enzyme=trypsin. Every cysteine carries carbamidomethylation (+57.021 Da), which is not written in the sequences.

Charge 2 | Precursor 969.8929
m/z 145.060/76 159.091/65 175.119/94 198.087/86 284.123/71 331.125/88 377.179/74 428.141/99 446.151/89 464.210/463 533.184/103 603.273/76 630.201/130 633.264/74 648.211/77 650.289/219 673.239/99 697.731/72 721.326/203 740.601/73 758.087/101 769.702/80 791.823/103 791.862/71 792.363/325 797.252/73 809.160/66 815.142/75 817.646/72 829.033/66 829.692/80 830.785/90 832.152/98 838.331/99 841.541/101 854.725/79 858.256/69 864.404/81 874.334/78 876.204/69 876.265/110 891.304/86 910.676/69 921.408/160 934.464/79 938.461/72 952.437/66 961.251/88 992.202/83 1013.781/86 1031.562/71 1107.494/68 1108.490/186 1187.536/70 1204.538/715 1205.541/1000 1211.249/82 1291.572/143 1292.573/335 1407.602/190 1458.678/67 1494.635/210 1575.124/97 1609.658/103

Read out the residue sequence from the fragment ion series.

Precursor neutral mass is 1937.771 Da (m/z 969.8929, charge state 2+).

y ladder as read from the C-terminus, with water plus a proton (19.018) as the base:
y1 175.119: +156.101 = R
y3 377.179: +202.060 = possibly A + M, or D + S
y4 464.210: +87.031 = S
y5 650.289: +186.079 = W
y6 721.326: +71.037 = A
y7 792.363: +71.037 = A
y8 921.408: +129.045 = E
y9 1107.494: +186.086 = W
y10 1204.538: +97.044 = P
y11 1291.572: +87.034 = S
How far from the last y ion to MH+? 647.21 = a gap that this step does not resolve

Series: b; read from: N-terminus; start: a proton (1.007):
b2 145.060: +144.053 = possibly G + S
b? 331.125: +186.065 = possibly W, or A + D, or E + G
b? 446.151: +115.026 = D
b? 533.184: +87.033 = S
b? 648.211: +115.027 = D

The steps fix (144.053 Da)(186.065 Da)DSDSPWEAAWS(202.060 Da)R, where a mass stands for residues that they leave open.

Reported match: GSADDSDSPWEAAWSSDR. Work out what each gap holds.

Gap 144.053 -> GS (144.053)
Gap 186.065 -> AD (186.064)
Gap 202.060 -> SD (202.059)
The whole peptide comes to 1937.766 Da, against 1937.771 measured.

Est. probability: 99%
Peak identities:
m/z 145.06: b2
m/z 159.09: W immonium
m/z 175.12: y1
m/z 198.09: b3-H2O
m/z 331.13: b4
m/z 377.18: y3
m/z 428.14: b5-H2O
m/z 446.15: b5
m/z 464.21: y4
m/z 533.18: b6
m/z 630.20: b7-H2O
m/z 633.26: y5-NH3
m/z 648.21: b7
m/z 650.29: y5
m/z 721.33: y6
m/z 792.36: y7
m/z 921.41: y8
m/z 1107.49: y9
m/z 1204.54: y10
m/z 1205.54: y10 M+1
m/z 1291.57: y11